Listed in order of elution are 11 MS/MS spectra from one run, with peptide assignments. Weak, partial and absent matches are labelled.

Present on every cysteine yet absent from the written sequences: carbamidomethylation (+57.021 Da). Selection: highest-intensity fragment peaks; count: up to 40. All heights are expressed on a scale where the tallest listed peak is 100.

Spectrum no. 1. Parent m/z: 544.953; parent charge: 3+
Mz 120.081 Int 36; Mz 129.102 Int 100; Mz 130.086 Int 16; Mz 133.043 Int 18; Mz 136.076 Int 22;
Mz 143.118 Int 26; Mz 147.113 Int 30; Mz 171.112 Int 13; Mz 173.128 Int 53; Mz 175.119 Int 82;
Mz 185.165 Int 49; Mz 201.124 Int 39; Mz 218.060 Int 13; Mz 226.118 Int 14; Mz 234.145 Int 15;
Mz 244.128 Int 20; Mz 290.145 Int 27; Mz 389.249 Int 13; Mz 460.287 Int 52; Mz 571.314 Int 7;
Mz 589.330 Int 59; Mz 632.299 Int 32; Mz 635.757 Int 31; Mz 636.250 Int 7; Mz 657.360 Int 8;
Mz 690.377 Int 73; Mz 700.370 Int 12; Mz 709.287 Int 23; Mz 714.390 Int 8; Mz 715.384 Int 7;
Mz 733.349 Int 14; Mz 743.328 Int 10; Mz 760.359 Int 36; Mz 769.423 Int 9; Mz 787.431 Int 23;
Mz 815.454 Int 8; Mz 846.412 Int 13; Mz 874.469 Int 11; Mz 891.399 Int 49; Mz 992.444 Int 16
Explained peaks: 175.119 y(1), 185.165 a(2), 389.249 y(3), 460.287 y(4), 571.314 y(5)-H2O, 589.330 y(5), 690.377 y(6), 769.423 y(7)-H2O, 787.431 y(7), 846.412 b(8), 874.469 y(8)
Best hit: VLDKTSDSPTEATLR
Match confidence: 0.99
Close rivals: -
Chemical formula: C68H117N19O27; Monoisotopic mass: 1631.8366 Da; Cleavages seen: 7 of 14

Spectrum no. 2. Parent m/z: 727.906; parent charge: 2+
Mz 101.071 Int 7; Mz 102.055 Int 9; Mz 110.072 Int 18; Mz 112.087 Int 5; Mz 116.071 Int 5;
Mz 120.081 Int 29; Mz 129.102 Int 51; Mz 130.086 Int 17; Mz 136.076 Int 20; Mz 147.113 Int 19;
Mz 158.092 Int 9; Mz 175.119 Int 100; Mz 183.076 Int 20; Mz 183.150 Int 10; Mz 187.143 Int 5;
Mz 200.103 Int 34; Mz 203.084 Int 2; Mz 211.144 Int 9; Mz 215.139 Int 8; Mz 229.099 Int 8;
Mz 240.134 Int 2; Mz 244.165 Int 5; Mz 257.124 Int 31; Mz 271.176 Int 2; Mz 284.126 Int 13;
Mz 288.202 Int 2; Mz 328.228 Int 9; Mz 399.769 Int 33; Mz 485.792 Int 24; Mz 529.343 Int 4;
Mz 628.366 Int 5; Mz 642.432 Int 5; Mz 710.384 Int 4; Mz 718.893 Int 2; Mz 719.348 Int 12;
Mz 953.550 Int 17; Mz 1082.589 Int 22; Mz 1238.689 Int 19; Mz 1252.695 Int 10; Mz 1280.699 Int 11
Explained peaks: 101.071 immonium Q, 102.055 immonium E, 112.087 immonium R-NH3, 158.092 y(1)-NH3, 175.119 y(1), 183.076 b(2)-NH3, 200.103 b(2), 257.124 b(3), 271.176 y(2)-NH3, 288.202 y(2), 399.769 y(6)^2+, 485.792 y(8)^2+, 529.343 y(4), 628.366 y(11)^2+, 642.432 y(5), 718.893 precursor-H2O^2+, 953.550 y(8)-NH3, 1082.589 y(9)-NH3, 1238.689 y(11)-NH3, 1252.695 a(12), 1280.699 b(12)
Best hit: AQGVEGDRLQLLR
Match confidence: 0.99
Close rivals: -
Chemical formula: C61H107N21O20; Monoisotopic mass: 1453.8001 Da; Cleavages seen: 8 of 12

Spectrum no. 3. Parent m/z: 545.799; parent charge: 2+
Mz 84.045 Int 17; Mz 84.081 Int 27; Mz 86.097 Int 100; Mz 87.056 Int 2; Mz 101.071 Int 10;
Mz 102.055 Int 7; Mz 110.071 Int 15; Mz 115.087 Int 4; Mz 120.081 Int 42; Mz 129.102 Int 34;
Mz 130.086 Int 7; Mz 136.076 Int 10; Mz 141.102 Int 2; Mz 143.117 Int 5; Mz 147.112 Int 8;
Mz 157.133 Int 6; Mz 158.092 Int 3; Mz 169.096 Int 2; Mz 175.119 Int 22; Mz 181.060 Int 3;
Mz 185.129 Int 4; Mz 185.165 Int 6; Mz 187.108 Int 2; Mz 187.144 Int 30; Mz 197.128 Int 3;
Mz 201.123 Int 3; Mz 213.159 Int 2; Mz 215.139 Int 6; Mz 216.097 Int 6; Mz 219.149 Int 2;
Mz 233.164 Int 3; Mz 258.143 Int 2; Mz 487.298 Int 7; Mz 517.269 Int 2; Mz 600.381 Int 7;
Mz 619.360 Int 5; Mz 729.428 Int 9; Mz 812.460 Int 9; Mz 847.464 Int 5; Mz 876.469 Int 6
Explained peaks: 84.045 immonium E-H2O, 86.097 immonium L/I, 101.071 immonium Q, 102.055 immonium E, 157.133 LA-CO internal, 158.092 y(1)-NH3, 175.119 y(1), 185.129 LA internal, 187.144 a(2), 197.128 b(2)-H2O, 215.139 b(2), 487.298 y(4), 600.381 y(5), 729.428 y(6), 812.460 y(7)-CH4SO, 876.469 y(7)
Best hit: TLM[+15.9949]ELAQLR
Match confidence: 0.99
Close rivals: -
Chemical formula: C46H83N13O15S; Monoisotopic mass: 1089.5852 Da; Cleavages seen: 5 of 8

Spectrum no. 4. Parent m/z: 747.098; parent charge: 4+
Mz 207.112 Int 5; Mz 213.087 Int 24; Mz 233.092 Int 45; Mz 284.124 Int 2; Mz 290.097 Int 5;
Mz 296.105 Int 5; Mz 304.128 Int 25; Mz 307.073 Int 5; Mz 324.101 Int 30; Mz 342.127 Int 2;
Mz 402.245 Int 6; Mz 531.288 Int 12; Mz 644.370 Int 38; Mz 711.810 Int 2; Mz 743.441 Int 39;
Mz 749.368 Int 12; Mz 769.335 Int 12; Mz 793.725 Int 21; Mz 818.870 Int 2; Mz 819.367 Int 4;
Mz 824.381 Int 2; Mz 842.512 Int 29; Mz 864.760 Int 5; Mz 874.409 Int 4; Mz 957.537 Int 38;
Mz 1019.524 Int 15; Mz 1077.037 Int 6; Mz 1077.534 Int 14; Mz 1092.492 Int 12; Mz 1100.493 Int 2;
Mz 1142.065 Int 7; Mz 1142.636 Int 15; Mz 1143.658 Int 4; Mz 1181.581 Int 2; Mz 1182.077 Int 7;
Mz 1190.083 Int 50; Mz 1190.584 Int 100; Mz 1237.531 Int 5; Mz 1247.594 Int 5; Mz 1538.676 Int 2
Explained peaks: 213.087 PD internal, 284.124 APD internal, 296.105 a(2), 324.101 b(2), 342.127 DPE internal, 402.245 y(3), 531.288 y(4), 644.370 y(5), 743.441 y(6), 793.725 y(20)^3+, 842.512 y(7), 957.537 y(8), 1019.524 y(17)^2+, 1077.037 y(18)^2+, 1077.534 y(18)^2+ M+1, 1181.581 y(20)-NH3^2+, 1190.083 y(20)^2+, 1190.584 y(20)^2+ M+1, 1247.594 y(21)^2+
Best hit: YCAPDPEDNFREGYEGKDVVLENLR
Match confidence: 0.99
Close rivals: -
Chemical formula: C129H193N35O45S; Monoisotopic mass: 2984.3611 Da; Cleavages seen: 11 of 24

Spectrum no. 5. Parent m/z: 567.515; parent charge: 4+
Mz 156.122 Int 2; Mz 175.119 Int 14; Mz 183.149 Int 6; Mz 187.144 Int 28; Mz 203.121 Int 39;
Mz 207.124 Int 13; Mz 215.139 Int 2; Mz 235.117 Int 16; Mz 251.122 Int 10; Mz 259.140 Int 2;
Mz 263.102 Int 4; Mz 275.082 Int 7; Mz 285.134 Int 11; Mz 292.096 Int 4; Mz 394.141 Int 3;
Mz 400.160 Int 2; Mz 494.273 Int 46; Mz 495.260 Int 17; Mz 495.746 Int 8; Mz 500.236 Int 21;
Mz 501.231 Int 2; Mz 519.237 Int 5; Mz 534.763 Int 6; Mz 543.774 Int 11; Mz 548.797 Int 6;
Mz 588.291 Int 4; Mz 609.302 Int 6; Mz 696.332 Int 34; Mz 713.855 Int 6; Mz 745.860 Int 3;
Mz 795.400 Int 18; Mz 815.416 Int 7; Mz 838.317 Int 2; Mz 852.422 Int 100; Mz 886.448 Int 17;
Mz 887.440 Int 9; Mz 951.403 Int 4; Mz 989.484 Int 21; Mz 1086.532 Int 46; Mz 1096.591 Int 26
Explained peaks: 175.119 y(1), 203.121 a(2), 207.124 PH-CO internal, 235.117 PH internal, 259.140 y(2)-NH3, 263.102 FD internal, 285.134 FH internal, 292.096 SM[+15.9949]G internal, 394.141 MFD internal, 400.160 DFH internal, 494.273 y(4), 534.763 y(10)-H2O^2+, 543.774 y(10)^2+, 609.302 y(5), 696.332 y(6), 713.855 y(14)-CH4SO^2+, 745.860 y(14)^2+, 795.400 y(7), 852.422 y(8), 989.484 y(9), 1086.532 y(10)
Best hit: VMFDFHSM[+15.9949]GLPHGVSDAFTR
Match confidence: 0.85
Close rivals: something else [0.15]
Chemical formula: C101H147N27O29S2; Monoisotopic mass: 2266.0299 Da; Cleavages seen: 9 of 19
Another precursor seems to contribute: TLNCLPIANIEHFR, 3+, precursor 566.63. Ions: 215.139 b(2), 588.291 y(4), 815.416 y(6), 886.448 y(7), 1096.591 y(9)

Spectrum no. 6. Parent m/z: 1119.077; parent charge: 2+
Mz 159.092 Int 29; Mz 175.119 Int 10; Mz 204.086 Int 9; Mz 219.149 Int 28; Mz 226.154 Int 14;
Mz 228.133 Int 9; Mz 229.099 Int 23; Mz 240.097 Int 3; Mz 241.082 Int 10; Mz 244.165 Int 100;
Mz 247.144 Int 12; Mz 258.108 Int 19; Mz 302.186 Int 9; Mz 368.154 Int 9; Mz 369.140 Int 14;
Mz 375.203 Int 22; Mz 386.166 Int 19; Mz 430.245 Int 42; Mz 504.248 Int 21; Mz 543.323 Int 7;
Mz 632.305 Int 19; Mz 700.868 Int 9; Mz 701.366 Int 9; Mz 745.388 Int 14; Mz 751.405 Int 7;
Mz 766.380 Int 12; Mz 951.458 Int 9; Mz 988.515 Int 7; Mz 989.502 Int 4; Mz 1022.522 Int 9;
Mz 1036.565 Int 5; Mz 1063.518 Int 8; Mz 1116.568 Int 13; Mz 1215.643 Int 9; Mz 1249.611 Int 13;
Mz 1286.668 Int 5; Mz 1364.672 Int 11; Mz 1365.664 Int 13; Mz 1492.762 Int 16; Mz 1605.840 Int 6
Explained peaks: 159.092 immonium W, 219.149 a(2), 226.154 y(2)-H2O, 228.133 VQ internal, 240.097 QE-H2O internal, 244.165 y(2), 247.144 b(2), 258.108 QE internal, 368.154 QEQ-H2O internal, 375.203 b(3), 386.166 QEQ internal, 430.245 y(3), 504.248 b(4), 543.323 y(4), 632.305 b(5), 700.868 b(12)^2+, 701.366 b(12)^2+ M+1, 745.388 b(6), 766.380 b(13)^2+, 951.458 y(7), 988.515 b(8), 1022.522 y(8), 1116.568 b(9), 1215.643 b(10), 1286.668 b(11), 1364.672 y(11), 1365.664 y(11) M+1, 1492.762 y(12), 1605.840 y(13)
Best hit: FVQEQIKDQVANMYLWPK
Match confidence: 0.99
Close rivals: -
Chemical formula: C104H157N25O28S; Monoisotopic mass: 2236.1351 Da; Cleavages seen: 15 of 17

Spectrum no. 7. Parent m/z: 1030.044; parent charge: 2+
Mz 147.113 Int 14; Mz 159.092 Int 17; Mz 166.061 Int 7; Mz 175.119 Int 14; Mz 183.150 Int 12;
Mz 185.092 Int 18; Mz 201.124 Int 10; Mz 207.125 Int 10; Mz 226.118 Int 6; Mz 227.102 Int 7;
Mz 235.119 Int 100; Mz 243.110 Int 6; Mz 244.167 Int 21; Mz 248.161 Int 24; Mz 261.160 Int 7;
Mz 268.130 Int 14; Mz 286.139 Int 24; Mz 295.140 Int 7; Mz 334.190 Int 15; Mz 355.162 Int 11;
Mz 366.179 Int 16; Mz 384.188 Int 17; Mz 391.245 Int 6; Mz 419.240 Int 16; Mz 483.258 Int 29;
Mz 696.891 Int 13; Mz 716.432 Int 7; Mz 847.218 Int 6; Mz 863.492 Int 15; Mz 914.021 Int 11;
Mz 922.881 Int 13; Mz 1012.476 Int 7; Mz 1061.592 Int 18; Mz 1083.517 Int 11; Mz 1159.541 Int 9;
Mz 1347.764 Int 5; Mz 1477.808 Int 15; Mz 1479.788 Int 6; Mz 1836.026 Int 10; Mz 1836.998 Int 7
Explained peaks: 147.113 y(1), 159.092 immonium W, 248.161 y(2), 391.245 a(4), 419.240 b(4), 716.432 y(6), 863.492 y(7), 1083.517 b(9)
Best hit: IAPHVM[+15.9949]MTWIFLNQITK
Match confidence: 0.50
Close rivals: IAPHVMM[+15.9949]TWIFLNQITK [0.40]
The doubt is over which residue is modified.

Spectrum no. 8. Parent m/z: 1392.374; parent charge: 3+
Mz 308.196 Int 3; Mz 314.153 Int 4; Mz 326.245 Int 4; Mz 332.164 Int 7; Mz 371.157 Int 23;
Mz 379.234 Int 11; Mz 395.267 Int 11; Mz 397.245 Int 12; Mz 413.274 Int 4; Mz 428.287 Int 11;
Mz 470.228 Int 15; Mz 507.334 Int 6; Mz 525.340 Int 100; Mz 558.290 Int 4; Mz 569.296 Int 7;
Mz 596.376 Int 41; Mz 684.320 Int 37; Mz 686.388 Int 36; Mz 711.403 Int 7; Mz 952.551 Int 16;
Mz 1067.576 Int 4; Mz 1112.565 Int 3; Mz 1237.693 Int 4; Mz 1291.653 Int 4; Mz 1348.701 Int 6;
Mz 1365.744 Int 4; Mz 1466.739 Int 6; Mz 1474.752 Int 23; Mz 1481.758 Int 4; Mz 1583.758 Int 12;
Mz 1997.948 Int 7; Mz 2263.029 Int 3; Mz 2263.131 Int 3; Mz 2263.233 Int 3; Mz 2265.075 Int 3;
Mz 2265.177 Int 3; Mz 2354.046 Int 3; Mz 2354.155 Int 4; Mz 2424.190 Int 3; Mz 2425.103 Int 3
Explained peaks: 308.196 PPL internal, 326.245 b(3), 371.157 PSGE internal, 379.234 APPL internal, 395.267 b(4)-H2O, 413.274 b(4), 428.287 y(4), 470.228 PSGEV internal, 525.340 y(5), 558.290 PPYSL internal, 569.296 PSGEVV internal, 596.376 y(6), 686.388 PPYSLK internal, 711.403 y(7), 952.551 y(10), 1067.576 y(11), 1237.693 y(13), 1291.653 b(24)^2+, 1348.701 y(14)-NH3, 1365.744 y(14), 1474.752 y(28)^2+, 2263.131 y(22)
Best hit: ILVSMPSGEVVDPPYSLKPAEENELDQGLDAGIDAPPLAK
Match confidence: 0.90
Close rivals: -
Chemical formula: C185H296N44O63S; Monoisotopic mass: 4174.1032 Da; Cleavages seen: 13 of 39

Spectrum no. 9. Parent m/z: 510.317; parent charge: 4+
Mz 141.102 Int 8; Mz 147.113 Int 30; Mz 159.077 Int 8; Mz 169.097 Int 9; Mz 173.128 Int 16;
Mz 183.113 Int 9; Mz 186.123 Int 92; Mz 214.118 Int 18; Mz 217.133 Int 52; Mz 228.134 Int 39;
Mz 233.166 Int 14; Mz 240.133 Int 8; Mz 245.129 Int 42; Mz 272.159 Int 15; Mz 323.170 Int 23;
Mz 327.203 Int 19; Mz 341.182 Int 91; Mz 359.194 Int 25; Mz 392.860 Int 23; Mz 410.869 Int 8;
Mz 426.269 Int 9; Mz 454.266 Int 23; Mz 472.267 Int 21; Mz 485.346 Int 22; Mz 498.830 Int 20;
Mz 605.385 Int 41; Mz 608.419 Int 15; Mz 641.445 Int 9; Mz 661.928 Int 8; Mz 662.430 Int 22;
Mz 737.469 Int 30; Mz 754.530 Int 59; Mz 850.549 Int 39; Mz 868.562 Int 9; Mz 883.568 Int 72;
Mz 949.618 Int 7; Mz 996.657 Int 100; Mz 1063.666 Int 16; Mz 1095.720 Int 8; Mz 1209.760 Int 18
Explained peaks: 147.113 y(1), 159.077 b(2), 186.123 NV-CO internal, 214.118 NV internal, 217.133 PF-CO internal, 228.134 IN internal, 245.129 PF internal, 272.159 b(3), 327.203 INV internal, 341.182 b(4)-H2O, 359.194 b(4), 454.266 b(5)-H2O, 485.346 y(4), 498.830 y(8)^2+, 605.385 y(10)^2+, 641.445 y(5), 661.928 y(11)^2+, 754.530 y(6), 883.568 y(7), 996.657 y(8), 1095.720 y(9), 1209.760 y(10)
Best hit: TGISIPFINVLELRPLKK
Match confidence: 0.99
Close rivals: -
Chemical formula: C96H164N24O24; Monoisotopic mass: 2037.2350 Da; Cleavages seen: 12 of 17

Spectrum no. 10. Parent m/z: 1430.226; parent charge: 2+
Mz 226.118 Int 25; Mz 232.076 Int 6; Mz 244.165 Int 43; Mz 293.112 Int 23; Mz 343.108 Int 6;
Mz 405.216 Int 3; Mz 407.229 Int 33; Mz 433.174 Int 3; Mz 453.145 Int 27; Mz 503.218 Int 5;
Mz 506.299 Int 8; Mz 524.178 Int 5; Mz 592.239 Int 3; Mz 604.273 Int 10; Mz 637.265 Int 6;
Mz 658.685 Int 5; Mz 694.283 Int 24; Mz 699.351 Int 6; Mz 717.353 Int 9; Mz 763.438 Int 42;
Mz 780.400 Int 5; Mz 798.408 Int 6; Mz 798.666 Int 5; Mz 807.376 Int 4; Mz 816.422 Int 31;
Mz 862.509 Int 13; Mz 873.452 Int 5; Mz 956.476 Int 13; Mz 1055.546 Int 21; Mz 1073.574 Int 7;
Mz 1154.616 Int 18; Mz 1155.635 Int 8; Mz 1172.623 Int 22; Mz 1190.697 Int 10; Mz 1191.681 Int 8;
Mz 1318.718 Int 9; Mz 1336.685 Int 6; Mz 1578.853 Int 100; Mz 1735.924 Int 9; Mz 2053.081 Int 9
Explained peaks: 226.118 PQ internal, 232.076 CA internal, 244.165 y(2), 293.112 YE internal, 407.229 y(3), 453.145 YEC internal, 506.299 y(4), 604.273 PQYGGT internal, 694.283 b(6), 763.438 y(7), 807.376 b(7), 862.509 y(8), 1190.697 y(12), 1578.853 y(15), 2053.081 y(20)
Best hit: GIYECAIGNFGVPQYGGTLVGTVVYPK
Match confidence: 0.90
Close rivals: -
Chemical formula: C132H199N31O38S; Monoisotopic mass: 2858.4313 Da; Cleavages seen: 9 of 26

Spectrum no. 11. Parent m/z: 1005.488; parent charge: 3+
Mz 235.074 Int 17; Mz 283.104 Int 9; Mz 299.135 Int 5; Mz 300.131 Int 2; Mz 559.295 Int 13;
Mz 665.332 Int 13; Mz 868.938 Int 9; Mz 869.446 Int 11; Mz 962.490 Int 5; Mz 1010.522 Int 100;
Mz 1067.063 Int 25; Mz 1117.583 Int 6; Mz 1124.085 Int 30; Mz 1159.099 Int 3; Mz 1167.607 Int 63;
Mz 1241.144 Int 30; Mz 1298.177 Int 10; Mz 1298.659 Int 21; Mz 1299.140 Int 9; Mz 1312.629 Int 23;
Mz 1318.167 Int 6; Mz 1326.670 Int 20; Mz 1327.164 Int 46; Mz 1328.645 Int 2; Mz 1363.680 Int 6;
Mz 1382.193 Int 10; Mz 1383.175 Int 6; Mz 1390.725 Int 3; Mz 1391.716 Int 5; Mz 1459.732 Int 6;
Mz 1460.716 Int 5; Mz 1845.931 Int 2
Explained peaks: 235.074 b(2), 299.135 b(3)-CH4SO, 300.131 QGN internal, 559.295 y(9)^2+, 665.332 y(11)^2+, 868.938 y(14)^2+, 869.446 y(14)^2+ M+1, 1010.522 y(17)^2+, 1067.063 y(18)^2+, 1117.583 y(9), 1124.085 y(19)^2+, 1159.099 y(20)-NH3^2+, 1167.607 y(20)^2+, 1241.144 y(21)^2+, 1298.177 y(22)^2+, 1312.629 y(11)-NH3, 1318.167 y(23)-NH3^2+, 1326.670 y(23)^2+, 1327.164 y(23)^2+ M+1, 1382.193 y(24)-NH3^2+
Best hit: SM[+15.9949]QGNFSNLPSVFLFPDREVLCLGDR
Match confidence: 0.90
Close rivals: -
Chemical formula: C132H204N36O41S2; Monoisotopic mass: 3013.4426 Da; Cleavages seen: 11 of 25

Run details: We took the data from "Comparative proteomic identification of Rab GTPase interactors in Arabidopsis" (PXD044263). Taxon: Arabidopsis thaliana. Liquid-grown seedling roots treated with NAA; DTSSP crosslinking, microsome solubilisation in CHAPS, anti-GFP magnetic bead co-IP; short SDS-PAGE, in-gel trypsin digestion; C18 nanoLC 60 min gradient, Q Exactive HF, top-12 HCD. Experimental condition: strain: Col-0; material: roots; treatment: naphthyl acetic acid; dose: 5 µM; time: 3 days after treatment (17 days growth); medium: 0.3x Murashige and Skoog, 1% sucrose, liquid; extract: anti-GFP co-immunoprecipitation of crosslinked microsomes. Digest: trypsin.